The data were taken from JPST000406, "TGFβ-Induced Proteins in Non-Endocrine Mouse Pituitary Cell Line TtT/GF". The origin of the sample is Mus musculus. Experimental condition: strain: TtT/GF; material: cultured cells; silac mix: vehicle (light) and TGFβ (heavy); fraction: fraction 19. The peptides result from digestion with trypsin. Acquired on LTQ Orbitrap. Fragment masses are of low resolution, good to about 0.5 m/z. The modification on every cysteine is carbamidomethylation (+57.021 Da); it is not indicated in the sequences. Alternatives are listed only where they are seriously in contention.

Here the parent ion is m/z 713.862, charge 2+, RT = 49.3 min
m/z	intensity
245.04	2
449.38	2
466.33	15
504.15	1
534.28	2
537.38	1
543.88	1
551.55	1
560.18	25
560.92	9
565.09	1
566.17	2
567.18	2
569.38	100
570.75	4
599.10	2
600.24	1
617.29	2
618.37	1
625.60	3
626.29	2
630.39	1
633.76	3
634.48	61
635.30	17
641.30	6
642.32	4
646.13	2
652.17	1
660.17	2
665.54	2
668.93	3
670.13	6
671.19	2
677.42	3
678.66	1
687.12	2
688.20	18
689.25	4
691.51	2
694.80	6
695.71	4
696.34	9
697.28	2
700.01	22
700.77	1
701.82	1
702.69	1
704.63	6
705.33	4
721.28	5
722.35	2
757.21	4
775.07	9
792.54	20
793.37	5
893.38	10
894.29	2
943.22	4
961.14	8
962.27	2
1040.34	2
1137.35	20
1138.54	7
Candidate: SAMPFTASPAPSTR(+6.02) [0.99]
Modifications: a heavy SILAC label on R14
Theoretical neutral mass: 1425.7018 Da
Backbone bonds with an ion: 6 of 13
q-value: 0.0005
Protein: PDZ and LIM domain protein 1 (Pdlim1, O70400)
Protein positions: 123-136
Assigned peaks: [(466.33, "y4"), (569.38, "y11++"), (634.48, "y6"), (688.20, "b7-H2O"), (689.25, "b7-H2O iso1"), (721.28, "y7"), (722.35, "y7 iso1"), (792.54, "y8"), (893.38, "y9"), (894.29, "y9 iso1"), (1137.35, "y11"), (1138.54, "y11 iso1")]